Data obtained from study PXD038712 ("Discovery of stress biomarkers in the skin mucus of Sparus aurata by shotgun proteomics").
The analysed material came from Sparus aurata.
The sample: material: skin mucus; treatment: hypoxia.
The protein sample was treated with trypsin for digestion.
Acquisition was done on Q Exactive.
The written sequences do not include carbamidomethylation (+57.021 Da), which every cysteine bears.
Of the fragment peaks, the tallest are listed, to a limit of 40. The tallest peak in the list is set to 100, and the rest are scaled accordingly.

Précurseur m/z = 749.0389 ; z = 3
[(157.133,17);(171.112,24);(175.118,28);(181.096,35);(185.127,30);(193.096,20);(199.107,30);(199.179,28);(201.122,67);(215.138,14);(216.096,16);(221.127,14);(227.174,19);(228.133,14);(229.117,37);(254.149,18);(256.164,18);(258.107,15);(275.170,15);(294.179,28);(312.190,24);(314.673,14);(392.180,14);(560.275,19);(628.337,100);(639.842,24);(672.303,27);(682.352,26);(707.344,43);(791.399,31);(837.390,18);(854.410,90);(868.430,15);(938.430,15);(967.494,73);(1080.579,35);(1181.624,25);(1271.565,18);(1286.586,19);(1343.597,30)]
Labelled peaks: y12 at 1286.59, y13 +G at 1343.60, y13^2 at 672.30, b2 +LA at 185.13, b3 +A at 256.16, a2 at 157.13
Candidate: LAAEGVTFIGPDTHAIMAMGDK - 60%; or other - 40%
Observed mass: 2244.095 Da
Likely also present: GYPTLLFFNNGQK/2 at m/z 749.89, with y2 at 275.17, y5 at 560.28, y6 at 707.34, y7 at 854.41, y8 at 967.49, y9 at 1080.58, y10 at 1181.62